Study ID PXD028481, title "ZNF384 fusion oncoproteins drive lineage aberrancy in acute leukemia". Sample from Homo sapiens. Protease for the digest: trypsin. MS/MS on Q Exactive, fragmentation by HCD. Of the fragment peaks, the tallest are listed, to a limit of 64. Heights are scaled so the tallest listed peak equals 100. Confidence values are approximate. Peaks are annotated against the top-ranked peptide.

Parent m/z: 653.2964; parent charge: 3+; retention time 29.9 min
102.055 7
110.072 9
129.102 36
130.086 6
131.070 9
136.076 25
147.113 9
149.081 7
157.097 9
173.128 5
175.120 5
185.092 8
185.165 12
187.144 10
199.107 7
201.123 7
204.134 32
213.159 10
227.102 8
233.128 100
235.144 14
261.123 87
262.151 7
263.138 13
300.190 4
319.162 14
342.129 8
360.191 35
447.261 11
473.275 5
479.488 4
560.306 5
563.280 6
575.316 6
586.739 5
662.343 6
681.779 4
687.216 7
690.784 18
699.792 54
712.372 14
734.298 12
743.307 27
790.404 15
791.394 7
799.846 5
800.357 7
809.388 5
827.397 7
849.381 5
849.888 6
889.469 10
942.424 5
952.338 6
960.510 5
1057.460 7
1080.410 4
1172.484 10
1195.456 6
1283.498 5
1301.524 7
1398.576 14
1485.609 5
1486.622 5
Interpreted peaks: y1 at 147.113, y2 at 204.134, y3 at 319.162, y4 at 447.261, y5 at 575.316, y6 at 712.372, y7 at 827.397, y8 at 942.424, y9 at 1057.460, y10 at 1172.484, y10(2+) at 586.739, y11 at 1301.524, y12 at 1398.576, y12(2+) at 699.792, y13 at 1485.609, y13(2+) at 743.307, y14(2+) at 799.846, y15(2+) at 849.381, b2 at 261.123, b3 at 360.191, b4 at 473.275, b5 at 560.306, y1-H2O at 129.102, y1-NH3 at 130.086, y7-H2O at 809.388, y11-H2O at 1283.498, y12-H2O(2+) at 690.784, y13-H2O(2+) at 734.298, a2 at 233.128, internal SP-CO at 157.097, internal LS-CO at 173.128, internal SP at 185.092, internal VL-CO at 185.165, internal PE-CO at 199.107, internal LS at 201.123, internal VL at 213.159, internal PE at 227.102, internal YV-CO at 235.144, internal YV at 263.138, internal VLS at 300.190, internal PED at 342.129, Imm-E at 102.055, Imm-H at 110.072, Imm-Y at 136.076, y15(2+) iso1 at 849.888, y13 iso1 at 1486.622
Proposed peptide: PYVLSPEDDDDHQKDGK 99%
Modified residues: none; Monoisotopic mass: 1956.8701 Da; Matched intensity: 85%; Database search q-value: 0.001; Protein: Zinc finger protein 384 (ZNF384, Q8TF68); Protein's organism: Homo sapiens; Measured neutral mass: 1956.867 Da